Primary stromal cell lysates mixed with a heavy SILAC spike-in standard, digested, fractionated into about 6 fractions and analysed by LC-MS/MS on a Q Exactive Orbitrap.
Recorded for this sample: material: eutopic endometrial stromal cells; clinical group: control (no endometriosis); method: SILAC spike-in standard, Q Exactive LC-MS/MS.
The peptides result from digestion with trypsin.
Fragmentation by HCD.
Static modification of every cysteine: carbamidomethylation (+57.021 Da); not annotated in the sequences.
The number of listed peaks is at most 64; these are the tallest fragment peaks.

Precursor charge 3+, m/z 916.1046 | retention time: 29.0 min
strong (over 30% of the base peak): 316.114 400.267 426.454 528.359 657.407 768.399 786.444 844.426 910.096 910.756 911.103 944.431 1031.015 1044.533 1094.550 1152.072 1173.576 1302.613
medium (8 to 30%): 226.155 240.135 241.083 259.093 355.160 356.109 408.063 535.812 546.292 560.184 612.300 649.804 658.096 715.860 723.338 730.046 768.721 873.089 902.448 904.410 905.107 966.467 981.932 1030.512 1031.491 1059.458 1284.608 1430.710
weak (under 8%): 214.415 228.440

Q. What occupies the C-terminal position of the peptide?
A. Arginine, symbol R.

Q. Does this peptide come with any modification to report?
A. No, none.

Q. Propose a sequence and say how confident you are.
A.
1) DAEENKKEDKEKEEEEEEKPKR (firm)

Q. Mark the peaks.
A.
* 226.155 = KP internal
* 241.083 = EE-H2O internal
* 259.093 = EE internal
* 316.114 = b3+
* 400.267 = y3+
* 528.359 = y4+
* 649.804 = b11-H2O++
* 657.407 = y5+
* 715.860 = y11++
* 786.444 = y6+
* 844.426 = y13++
* 910.096 = prec-H2O+++
* 944.431 = b8+
* 966.467 = y15++
* 1030.512 = y16++
* 1031.015 = y16++ isotope
* 1044.533 = y8+
* 1059.458 = b9+
* 1094.550 = y17++
* 1173.576 = y9+
* 1284.608 = y10-H2O+
* 1302.613 = y10+
* 1430.710 = y11+

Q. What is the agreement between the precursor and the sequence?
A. With a calculated m/z of 916.1053, the error comes to -0.8 ppm.

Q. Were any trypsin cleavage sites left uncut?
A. The chain stayed uncut after K6, K7, K10, K12 and K21, which makes 5.

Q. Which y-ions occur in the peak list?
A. y3, y4, y5, y6, y8, y9, y10, y11, y13, y15, y16 and y17.

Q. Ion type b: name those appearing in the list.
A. b3, b8 and b9.